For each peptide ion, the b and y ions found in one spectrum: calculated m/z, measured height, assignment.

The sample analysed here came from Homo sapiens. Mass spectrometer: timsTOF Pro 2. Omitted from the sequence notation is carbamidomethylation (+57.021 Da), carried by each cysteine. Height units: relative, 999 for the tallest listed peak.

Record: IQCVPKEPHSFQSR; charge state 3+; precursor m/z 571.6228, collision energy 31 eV
242.150 [862] [b2]
381.188 [509] [y6++]
390.210 [823] [y3]
402.181 [304] [b3]
429.714 [930] [y7++]
494.236 [411] [y8++]
537.278 [588] [y4]
558.283 [225] [y9++]
598.302 [245] [b5]
606.810 [999] [y10++]
624.310 [607] [y5]
656.344 [245] [y11++]
761.369 [206] [y6]
858.422 [637] [y7]
987.464 [206] [y8]
1115.559 [215] [y9]
1212.612 [235] [y10]

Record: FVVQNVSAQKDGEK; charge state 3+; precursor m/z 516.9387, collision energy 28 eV
333.177 [391] [y3]
346.213 [999] [b3]
431.717 [695] [y8++]
481.251 [362] [y9++]
538.273 [188] [y10++]
576.299 [420] [y5]
602.302 [854] [y11++]
651.836 [348] [y12++]
701.370 [622] [y13++]
704.357 [753] [y6]
775.394 [319] [y7]
862.427 [739] [y8]
961.495 [174] [y9]
1075.538 [174] [y10]

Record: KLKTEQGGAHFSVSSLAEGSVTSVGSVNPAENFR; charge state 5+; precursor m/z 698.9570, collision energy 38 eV
367.185 [175] [y6++]
370.281 [287] [b3]
436.230 [381] [y3]
525.788 [331] [b10++]
565.273 [549] [y4]
599.322 [156] [b11++]
600.372 [144] [b5]
636.310 [506] [y5]
642.838 [225] [b12++]
689.341 [456] [y13++]
692.373 [256] [b13++]
728.430 [237] [b6]
733.363 [999] [y6]
735.889 [150] [b14++]
779.405 [468] [b15++]
785.452 [62] [b7]
835.947 [281] [b16++]
847.406 [643] [y7]
871.465 [437] [b17++]
913.510 [144] [b9]
935.987 [293] [b18++]
946.474 [150] [y8]
1008.013 [350] [b20++]
1033.506 [275] [y9]
1050.569 [162] [b10]
1057.547 [137] [b21++]
1090.528 [537] [y10]
1108.071 [156] [b22++]
1189.596 [375] [y11]
1276.628 [75] [y12]
1377.676 [200] [y13]

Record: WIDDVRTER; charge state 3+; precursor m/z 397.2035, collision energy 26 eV
304.162 [213] [y2]
330.693 [999] [y5++]
388.206 [229] [y6++]
393.201 [262] [b6++]
405.209 [366] [y3]
445.720 [524] [y7++]
502.262 [480] [y8++]
530.225 [142] [b4]

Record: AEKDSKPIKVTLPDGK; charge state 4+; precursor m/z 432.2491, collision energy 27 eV
319.161 [581] [y3]
378.698 [325] [b7++]
416.214 [999] [y4]
429.258 [139] [y8++]
435.240 [593] [b8++]
444.209 [314] [b4]
529.298 [453] [y5]
630.346 [651] [y6]
659.336 [302] [b6]
869.473 [349] [b8]
1197.684 [116] [b11]

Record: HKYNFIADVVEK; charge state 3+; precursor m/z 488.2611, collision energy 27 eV
147.113 [757] [y1]
266.161 [505] [b2]
345.672 [883] [b5++]
375.224 [410] [y3]
402.214 [105] [b6++]
429.224 [652] [b3]
474.292 [126] [y4]
495.246 [116] [b8++]
543.267 [126] [b4]
544.780 [558] [b9++]
589.319 [221] [y5]
660.356 [841] [y6]
690.336 [999] [b5]
803.420 [558] [b6]
989.484 [221] [b8]

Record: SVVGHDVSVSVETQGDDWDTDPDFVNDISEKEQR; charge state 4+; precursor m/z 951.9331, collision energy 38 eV
432.220 [159] [y3]
480.257 [159] [b5]
533.780 [434] [b11++]
598.301 [666] [b12++]
648.825 [927] [b13++]
880.452 [796] [b9]
954.435 [666] [y16++]
967.484 [608] [b10]
1047.474 [999] [y17++]
1066.553 [333] [b11]
1104.988 [391] [y18++]
1162.501 [637] [y19++]
1191.012 [478] [y20++]
1195.595 [304] [b12]
1296.643 [319] [b13]
1305.565 [174] [y22++]
1364.680 [319] [y11]
1424.702 [145] [b14]

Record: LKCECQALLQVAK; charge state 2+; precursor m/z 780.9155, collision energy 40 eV
317.218 [211] [y3]
402.217 [192] [b3]
445.277 [634] [y4]
531.260 [461] [b4]
558.361 [442] [y5]
671.445 [442] [y6]
742.482 [192] [y7]
1116.554 [999] [b9]
1319.645 [960] [y11]

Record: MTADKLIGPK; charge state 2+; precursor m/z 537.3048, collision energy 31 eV
233.095 [479] [b2]
301.187 [770] [y3]
414.271 [603] [y4]
527.355 [479] [y5]
655.450 [427] [y6]
660.339 [801] [b6]
770.477 [552] [y7]
773.423 [104] [b7]
841.514 [999] [y8]
927.497 [239] [b9]
942.562 [114] [y9]

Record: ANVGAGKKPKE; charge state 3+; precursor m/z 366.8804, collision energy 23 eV
342.177 [348] [b4]
373.208 [200] [y3]
379.232 [209] [y7++]
407.743 [408] [y8++]
501.303 [200] [y4]
514.298 [999] [y10++]
629.398 [634] [y5]

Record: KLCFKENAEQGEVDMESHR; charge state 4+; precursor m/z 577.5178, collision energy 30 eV
330.150 [999] [y5++]
339.194 [617] [b5++]
399.210 [715] [y3]
402.217 [530] [b3]
528.253 [567] [y4]
560.776 [296] [b9++]
659.293 [284] [y5]
774.320 [629] [y6]
824.885 [259] [b14++]
1187.511 [419] [y10]

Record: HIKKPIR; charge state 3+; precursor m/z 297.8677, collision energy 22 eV
251.150 [226] [b2]
288.203 [539] [y2]
385.256 [999] [y3]
513.351 [102] [y4]
641.446 [314] [y5]

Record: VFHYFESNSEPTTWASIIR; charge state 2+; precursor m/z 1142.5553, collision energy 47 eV
384.203 [661] [b3]
488.319 [999] [y4]
547.266 [823] [b4]
559.356 [162] [y5]
694.335 [353] [b5]
745.436 [500] [y6]
823.377 [176] [b6]
846.483 [220] [y7]
1044.584 [191] [y9]
1173.626 [162] [y10]
1240.527 [147] [b10]
1461.733 [147] [y13]
1590.776 [485] [y14]